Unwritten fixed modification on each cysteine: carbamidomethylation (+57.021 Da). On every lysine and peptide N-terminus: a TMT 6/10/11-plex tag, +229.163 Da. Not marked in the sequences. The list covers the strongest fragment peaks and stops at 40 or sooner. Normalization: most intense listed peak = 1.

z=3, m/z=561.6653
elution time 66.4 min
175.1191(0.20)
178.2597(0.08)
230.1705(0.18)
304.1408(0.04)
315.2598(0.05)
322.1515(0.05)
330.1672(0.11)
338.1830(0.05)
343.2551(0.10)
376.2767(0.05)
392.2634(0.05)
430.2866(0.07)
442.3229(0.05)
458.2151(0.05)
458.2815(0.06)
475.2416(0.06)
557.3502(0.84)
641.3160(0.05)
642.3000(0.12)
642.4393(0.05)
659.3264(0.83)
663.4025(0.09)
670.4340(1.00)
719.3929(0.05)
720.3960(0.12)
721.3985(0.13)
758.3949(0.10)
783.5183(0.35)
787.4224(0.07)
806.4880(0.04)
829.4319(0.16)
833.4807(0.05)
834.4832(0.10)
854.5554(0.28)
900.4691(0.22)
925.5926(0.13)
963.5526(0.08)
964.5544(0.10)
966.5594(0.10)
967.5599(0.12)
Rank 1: LVDIIAAVPSHYR
Match probability: 99%
Modifications: only the fixed ones
Chemical formula: C75[13C]4H128N19[15N]O20
Calculated monoisotopic mass: 1681.9718 Da
Error: +1.3 ppm
Matched intensity: 79%
Backbone bonds with an ion: 11 of 12
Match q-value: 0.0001
Protein match: Elongator complex protein 3 (Elp3, G3I6L2)
Organism: Cricetulus griseus
Order taken from the database: P9-S10
Peak labels:
175.1191(0.20) "y1"
178.2597(0.08) "n/a"
230.1705(0.18) "intact tag"
304.1408(0.04) "int(PSH-H2O)"
315.2598(0.05) "a1"
322.1515(0.05) "int(PSH)"
330.1672(0.11) "y5^2"
338.1830(0.05) "y2"
343.2551(0.10) "b1"
376.2767(0.05) "n/a"
392.2634(0.05) "n/a"
430.2866(0.07) "n/a"
442.3229(0.05) "b2"
458.2151(0.05) "y3-NH3"
458.2815(0.06) "n/a"
475.2416(0.06) "y3"
557.3502(0.84) "b3"
641.3160(0.05) "y5-H2O"
642.3000(0.12) "y5-NH3"
642.4393(0.05) "a4"
659.3264(0.83) "y5"
663.4025(0.09) "n/a"
670.4340(1.00) "b4"
719.3929(0.05) "n/a"
720.3960(0.12) "n/a"
721.3985(0.13) "n/a"
758.3949(0.10) "y6"
783.5183(0.35) "b5"
787.4224(0.07) "n/a"
806.4880(0.04) "n/a"
829.4319(0.16) "y7"
833.4807(0.05) "n/a"
834.4832(0.10) "n/a"
854.5554(0.28) "b6"
900.4691(0.22) "y8"
925.5926(0.13) "b7"
963.5526(0.08) "n/a"
964.5544(0.10) "n/a"
966.5594(0.10) "n/a"
967.5599(0.12) "n/a"

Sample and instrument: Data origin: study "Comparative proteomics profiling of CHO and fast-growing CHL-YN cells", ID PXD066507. Sample from Cricetulus griseus. The sample: tmt channels: CHO-K1-IgG cells, CHL-YN-IgG cells, lung tissue (triplicates); fraction: 24. Enzyme: trypsin. Acquisition: HCD on Orbitrap Fusion Lumos.